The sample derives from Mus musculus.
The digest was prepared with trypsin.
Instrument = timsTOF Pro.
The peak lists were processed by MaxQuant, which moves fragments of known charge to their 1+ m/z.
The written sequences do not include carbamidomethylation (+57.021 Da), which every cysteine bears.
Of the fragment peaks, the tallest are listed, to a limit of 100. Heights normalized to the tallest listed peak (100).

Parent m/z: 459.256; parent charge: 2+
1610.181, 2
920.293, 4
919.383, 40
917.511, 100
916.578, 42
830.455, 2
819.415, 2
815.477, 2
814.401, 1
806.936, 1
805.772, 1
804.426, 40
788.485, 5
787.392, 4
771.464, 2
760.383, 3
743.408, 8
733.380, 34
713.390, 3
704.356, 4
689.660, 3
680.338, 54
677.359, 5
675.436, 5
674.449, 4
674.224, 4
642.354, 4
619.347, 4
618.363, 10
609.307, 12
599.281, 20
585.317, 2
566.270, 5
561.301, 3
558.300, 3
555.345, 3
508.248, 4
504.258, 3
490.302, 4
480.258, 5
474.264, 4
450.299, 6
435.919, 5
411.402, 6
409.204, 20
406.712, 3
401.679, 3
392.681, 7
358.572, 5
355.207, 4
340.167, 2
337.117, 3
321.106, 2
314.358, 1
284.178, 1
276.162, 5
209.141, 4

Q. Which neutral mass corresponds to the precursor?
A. That works out to 916.497 Da: (m/z − 1.00728) × 2.

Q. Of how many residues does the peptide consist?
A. It has 7 residues.

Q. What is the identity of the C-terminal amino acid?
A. Arginine, R.

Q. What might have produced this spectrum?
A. LADQK(+86.04)TR (90%)

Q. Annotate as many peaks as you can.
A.
- y2, 276.16
- y3, 490.30
- y4, 618.36
- y5, 733.38
- y6, 804.43
- b5, 642.35
- b6, 743.41
- y6-NH3, 787.39
- precursor, 917.51

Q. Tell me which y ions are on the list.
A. y2, y3, y4, y5 and y6.